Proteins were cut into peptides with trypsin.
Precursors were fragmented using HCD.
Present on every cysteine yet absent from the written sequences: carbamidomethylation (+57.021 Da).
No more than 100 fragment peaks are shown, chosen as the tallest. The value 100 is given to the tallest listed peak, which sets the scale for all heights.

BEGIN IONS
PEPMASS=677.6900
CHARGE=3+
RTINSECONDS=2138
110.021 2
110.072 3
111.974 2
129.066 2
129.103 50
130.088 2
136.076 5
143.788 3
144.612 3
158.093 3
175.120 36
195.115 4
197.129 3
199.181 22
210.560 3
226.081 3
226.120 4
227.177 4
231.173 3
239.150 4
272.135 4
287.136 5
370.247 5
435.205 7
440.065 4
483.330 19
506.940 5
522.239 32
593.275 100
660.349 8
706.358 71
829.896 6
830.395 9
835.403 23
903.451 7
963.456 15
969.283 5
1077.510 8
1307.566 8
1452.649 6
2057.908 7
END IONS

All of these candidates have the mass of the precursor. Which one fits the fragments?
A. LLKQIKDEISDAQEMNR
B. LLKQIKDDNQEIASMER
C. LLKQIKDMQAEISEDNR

Selected: B, LLKQIKDDNQEIASMER. Compare the matched b and y ions: 4 for A, 11 for B and 4 for C.

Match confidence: confident
Annotation: y1 +R = 175.12; y3 +ME = 435.21; y4 +S = 522.24; y5 +A = 593.28; y6 +I = 706.36; y7 +E = 835.40; y8 +Q = 963.46; y9 +N = 1077.51; y11 +DD = 1307.57; b2 +LL = 227.18; b4 +KQ = 483.33; y1-NH3 = 158.09; y2-NH3 = 287.14; y14-H2O^2+ = 829.90; y14-NH3^2+ = 830.40; a2 = 199.18; int LKQ = 370.25